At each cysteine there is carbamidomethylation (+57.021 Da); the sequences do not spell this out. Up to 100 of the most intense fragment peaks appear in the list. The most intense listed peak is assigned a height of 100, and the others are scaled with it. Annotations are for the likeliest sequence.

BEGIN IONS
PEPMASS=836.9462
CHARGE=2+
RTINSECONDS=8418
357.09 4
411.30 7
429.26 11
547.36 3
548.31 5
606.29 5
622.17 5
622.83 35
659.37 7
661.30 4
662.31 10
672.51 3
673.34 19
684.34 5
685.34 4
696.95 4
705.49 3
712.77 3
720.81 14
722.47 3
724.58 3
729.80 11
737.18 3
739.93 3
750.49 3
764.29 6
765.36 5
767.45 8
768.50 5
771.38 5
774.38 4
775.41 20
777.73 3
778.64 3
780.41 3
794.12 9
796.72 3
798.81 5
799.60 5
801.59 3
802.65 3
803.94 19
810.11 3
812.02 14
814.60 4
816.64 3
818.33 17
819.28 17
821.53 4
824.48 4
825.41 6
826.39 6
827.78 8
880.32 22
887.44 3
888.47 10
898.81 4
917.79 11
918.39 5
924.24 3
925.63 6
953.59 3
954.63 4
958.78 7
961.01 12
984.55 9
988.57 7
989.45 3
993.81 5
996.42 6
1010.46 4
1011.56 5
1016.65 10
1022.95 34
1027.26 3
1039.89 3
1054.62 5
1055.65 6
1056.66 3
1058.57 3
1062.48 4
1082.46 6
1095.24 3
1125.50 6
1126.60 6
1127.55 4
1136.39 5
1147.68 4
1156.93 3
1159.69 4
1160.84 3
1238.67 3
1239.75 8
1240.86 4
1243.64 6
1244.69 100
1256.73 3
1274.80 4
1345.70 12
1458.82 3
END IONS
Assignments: y4 = 548.31 | y5 +N = 662.31 | y6 +I = 775.41 | y7 +I = 888.47 | y8 +Q = 1016.65 | y9 +M = 1147.68 | y10 +P = 1244.69 | y10++ = 622.83 | y11 +T = 1345.70 | y11++ = 673.34 | y12 +L = 1458.82 | y12++ = 729.80 | b4 = 429.26 | b9 = 1011.56 | b11 +NM = 1256.73 | b4-H2O = 411.30 | b7-H2O = 767.45 | b11-H2O = 1238.67 | b11-NH3 = 1239.75 | b11-NH3 13C = 1240.86
Proposed peptide: ITLTPMQIINMMTR(+10)
Confidence in the match: 0.99
Modified residues: a heavy SILAC label on R14 | Formula: C65[13C]6H127N15[15N]4O20S3 | Bond coverage: 10 of 13 | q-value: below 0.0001 | Protein match: Sulfur carrier protein FdhD (fdhD, A6QJC0) | Position in protein: 129-142

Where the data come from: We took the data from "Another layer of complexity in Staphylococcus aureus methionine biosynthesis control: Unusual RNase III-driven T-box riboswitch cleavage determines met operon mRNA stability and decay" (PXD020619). Source species: Staphylococcus aureus subsp. aureus str. Newman. The proteins underwent trypsin digestion. Precursor fragmentation: CID. Fragment masses are of low resolution, good to about 0.5 m/z.